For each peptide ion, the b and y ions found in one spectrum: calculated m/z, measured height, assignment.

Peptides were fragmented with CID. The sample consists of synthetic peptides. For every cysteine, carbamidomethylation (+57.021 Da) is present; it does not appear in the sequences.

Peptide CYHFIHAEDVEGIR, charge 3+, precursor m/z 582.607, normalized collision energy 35
<pre>
[175.119,0.044] (y1)
[231.084,0.111] (b3++)
[237.637,0.089] (y4++)
[288.203,0.044] (y2)
[324.101,0.044] (b2)
[345.224,0.211] (y3)
[409.206,0.022] (y7++)
[429.689,0.589] (b6++)
[444.725,0.122] (y8++)
[461.160,0.200] (b3)
[465.208,0.322] (b7++)
[474.267,0.300] (y4)
[513.254,0.244] (y9++)
[529.729,0.311] (b8++)
[569.796,0.333] (y10++)
[573.336,1.000] (y5)
[587.243,0.122] (b9++)
[608.229,0.100] (b4)
[636.777,0.111] (b10++)
[643.330,0.289] (y11++)
[688.362,0.400] (y6)
[701.298,0.167] (b11++)
[711.860,0.667] (y12++)
[721.313,0.167] (b5)
[729.809,0.044] (b12++)
[786.351,0.056] (b13++)
[793.392,0.100] (y13++)
[817.405,0.400] (y7)
[858.372,0.144] (b6)
[888.442,0.444] (y8)
[929.409,0.022] (b7)
[1025.501,0.078] (y9)
[1058.451,0.011] (b8)
[1138.585,0.044] (y10)
</pre>

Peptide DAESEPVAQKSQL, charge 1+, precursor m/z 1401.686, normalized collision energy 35
<pre>
[475.287,0.100] (y4)
[532.189,0.020] (b5)
[603.346,0.150] (y5)
[674.383,0.250] (y6)
[728.310,0.060] (b7)
[799.347,0.130] (b8)
[870.504,1.000] (y8)
[927.405,0.260] (b9)
[999.547,0.060] (y9)
[1055.500,0.050] (b10)
[1086.579,0.240] (y10)
[1142.532,0.360] (b11)
[1215.622,0.130] (y11)
[1270.591,0.590] (b12)
[1286.659,0.490] (y12)
</pre>

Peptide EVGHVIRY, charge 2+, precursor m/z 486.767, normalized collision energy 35
<pre>
[182.081,0.060] (y1)
[229.118,0.050] (b2)
[286.140,0.020] (b3)
[338.182,0.170] (y2)
[344.200,0.170] (y5++)
[372.711,0.510] (y6++)
[396.230,0.390] (b7++)
[422.245,1.000] (y7++)
[423.199,0.120] (b4)
[451.266,0.340] (y3)
[522.267,0.070] (b5)
[550.335,0.380] (y4)
[635.351,0.040] (b6)
[687.394,0.040] (y5)
[744.415,0.210] (y6)
[791.452,0.040] (b7)
</pre>

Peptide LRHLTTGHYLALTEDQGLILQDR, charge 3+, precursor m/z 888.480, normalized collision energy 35
<pre>
[379.232,0.014] (y6++)
[390.230,0.041] (b7++)
[418.204,0.081] (y3)
[458.759,0.068] (b8++)
[471.772,0.041] (y8++)
[520.335,0.041] (b4)
[529.285,0.041] (y9++)
[531.289,0.257] (y4)
[540.291,0.216] (b9++)
[593.807,0.122] (y10++)
[596.833,0.216] (b10++)
[621.383,0.041] (b5)
[632.352,0.541] (b11++)
[644.373,0.284] (y5)
[688.893,0.473] (b12++)
[700.873,0.081] (y12++)
[722.431,0.081] (b6)
[736.391,0.027] (y13++)
[739.417,0.203] (b13++)
[757.457,0.176] (y6)
[779.452,0.108] (b7)
[792.933,0.162] (y14++)
[803.939,0.284] (b14++)
[814.478,0.338] (y7)
[861.452,1.000] (b15++)
[874.465,0.257] (y15++)
[916.511,0.122] (b8)
[925.481,0.338] (b16++)
[942.537,0.149] (y8)
[953.992,0.054] (b17++)
[971.505,0.068] (y17++)
[1010.534,0.338] (b18++)
[1022.029,0.054] (y18++)
[1057.564,0.311] (y9)
[1067.076,0.406] (b19++)
[1072.553,0.027] (y19++)
[1079.574,0.068] (b9)
[1123.618,0.297] (b20++)
[1129.095,0.068] (y20++)
[1186.606,0.189] (y10)
[1187.647,0.270] (b21++)
[1192.659,0.068] (b10)
[1197.624,0.041] (y21++)
[1245.161,0.095] (b22++)
[1263.696,0.054] (b11)
[1275.675,0.027] (y22++)
[1287.654,0.243] (y11)
[1376.780,0.027] (b12)
[1400.738,0.108] (y12)
[1471.775,0.054] (y13)
[1584.859,0.027] (y14)
</pre>